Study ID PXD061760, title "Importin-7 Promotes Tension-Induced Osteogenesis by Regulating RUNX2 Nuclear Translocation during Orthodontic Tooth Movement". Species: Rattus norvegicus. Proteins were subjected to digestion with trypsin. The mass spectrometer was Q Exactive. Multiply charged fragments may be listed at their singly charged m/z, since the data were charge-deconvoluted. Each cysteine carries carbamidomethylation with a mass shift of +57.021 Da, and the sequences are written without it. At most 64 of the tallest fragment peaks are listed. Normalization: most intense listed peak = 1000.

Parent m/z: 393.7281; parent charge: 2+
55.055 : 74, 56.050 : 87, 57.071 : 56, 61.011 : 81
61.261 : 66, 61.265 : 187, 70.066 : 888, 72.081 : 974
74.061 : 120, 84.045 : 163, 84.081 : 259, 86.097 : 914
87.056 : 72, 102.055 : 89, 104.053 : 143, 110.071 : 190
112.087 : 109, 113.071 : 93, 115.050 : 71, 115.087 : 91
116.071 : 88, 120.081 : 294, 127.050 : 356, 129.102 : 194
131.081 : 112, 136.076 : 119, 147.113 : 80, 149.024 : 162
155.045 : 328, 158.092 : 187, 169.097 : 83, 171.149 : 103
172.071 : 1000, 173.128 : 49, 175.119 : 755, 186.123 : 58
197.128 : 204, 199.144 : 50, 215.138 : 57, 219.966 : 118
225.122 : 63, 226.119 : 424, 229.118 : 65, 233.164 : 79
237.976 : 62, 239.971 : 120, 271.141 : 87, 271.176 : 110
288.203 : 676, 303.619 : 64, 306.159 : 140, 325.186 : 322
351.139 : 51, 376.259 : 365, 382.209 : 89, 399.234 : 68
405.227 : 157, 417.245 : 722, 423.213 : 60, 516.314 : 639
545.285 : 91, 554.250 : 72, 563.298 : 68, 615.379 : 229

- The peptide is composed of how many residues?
  The peptide has 7 residues.

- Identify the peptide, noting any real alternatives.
  GNVVELR
P(correct): 99%
Other candidates: none found

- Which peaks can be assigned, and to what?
  72.081 is immonium V, 84.045 is immonium E-H2O, 86.097 is immonium L/I, 87.056 is immonium N, 102.055 is immonium E, 112.087 is immonium R-NH3, 155.045 is b(2)-NH3, 158.092 is y(1)-NH3, 171.149 is internal VV-CO, 172.071 is b(2), 175.119 is y(1), 199.144 is internal VV, 229.118 is internal VE, 271.141 is b(3), 271.176 is y(2)-NH3, 288.203 is y(2), 399.234 is y(3)-H2O, 417.245 is y(3), 516.314 is y(4), 615.379 is y(5)

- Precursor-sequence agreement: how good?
  The expected m/z is 393.7271, making the error +2.7 ppm.

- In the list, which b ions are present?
  b2 and b3.

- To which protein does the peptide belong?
  G3BP stress granule assembly factor 2 (G3bp2, A0ABK0L449), residues 372 to 378; the same sequence is also encoded elsewhere (other genes: 2).

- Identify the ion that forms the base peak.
  The identity of the m/z 172.071 peak is b(2): the first 2 residues (GN), charge 1+.